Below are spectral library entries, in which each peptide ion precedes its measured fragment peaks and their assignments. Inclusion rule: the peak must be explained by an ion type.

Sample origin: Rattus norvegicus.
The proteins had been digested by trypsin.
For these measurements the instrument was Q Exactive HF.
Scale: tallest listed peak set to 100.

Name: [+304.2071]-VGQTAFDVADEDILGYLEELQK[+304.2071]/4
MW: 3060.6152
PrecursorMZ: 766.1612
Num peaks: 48
120.081 47 imm(F)
136.076 20 imm(Y)
187.071 5 int AD
221.092 4 int GY
243.134 9 int LE
245.077 10 int DE
259.092 6 int EE
263.103 13 int FD
286.139 5 int DVA
305.214 8 cleaved tag
316.114 5 int ADE
334.140 9 int AFD
334.176 12 int LGY
360.104 18 int DED
372.177 7 int LEE
404.283 30 b(1)
431.141 19 int ADED
435.187 9 int TAFD
451.320 79 y(1)
461.304 13 b(2)
463.218 5 int GYLE
473.187 6 int DEDI
561.368 17 a(3)
562.350 27 y(2)-17
579.378 79 y(2)
589.363 52 b(3)
672.400 80 b(4)-18
690.410 66 b(4)
692.462 44 y(3)
733.453 6 a(5)
743.436 63 b(5)-18
744.420 5 b(5)-17
761.447 93 b(5)
803.494 4 y(4)-18
821.504 29 y(4)
908.515 31 b(6)
932.533 8 y(5)-18
950.547 34 y(5)
1005.531 16 b(7)-18
1023.542 100 b(7)
1063.631 28 y(6)
1122.611 33 b(8)
1193.648 13 b(9)
1226.695 10 y(7)
1283.717 31 y(8)
1396.801 12 y(9)
1534.735 6 b(12)-18
1552.744 12 b(12)
Estimated probability: 0.99

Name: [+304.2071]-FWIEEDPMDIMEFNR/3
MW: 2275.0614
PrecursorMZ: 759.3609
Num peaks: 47
120.081 9 imm(F)
159.092 7 imm(W)
175.119 10 y(1)
185.092 4 int DP-28
201.106 15 int PM-28
213.087 5 int DP
229.100 6 int PM
241.082 11 int EE-18
243.134 6 int IE
259.092 5 int EE
261.090 3 int ME
272.134 4 y(2)-17
289.162 6 y(2)
305.214 6 cleaved tag
344.127 40 int DPM
356.109 9 int EED-18
360.158 3 int MDI
374.119 3 int EED
419.204 4 y(3)-17
424.288 8 a(1)
429.216 6 int WIE
436.230 18 y(3)
452.283 46 b(1)
457.211 5 int PMDI
459.154 7 int DPMD
565.273 21 y(4)
610.367 17 a(2)
638.362 96 b(2)
679.287 3 y(5)-17
696.313 54 y(5)
723.451 12 a(3)
751.446 63 b(3)
809.397 52 y(6)
852.492 4 a(4)
880.488 34 b(4)
907.397 4 y(7)-17
924.424 70 y(7)
1009.531 13 b(5)
1055.465 40 y(8)
1106.549 11 b(6)-18
1124.559 54 b(6)
1135.493 5 y(9)-17
1152.517 100 y(9)
1267.544 11 y(10)
1396.589 6 y(11)
1467.679 4 b(9)
1525.632 4 y(12)
Estimated probability: 0.99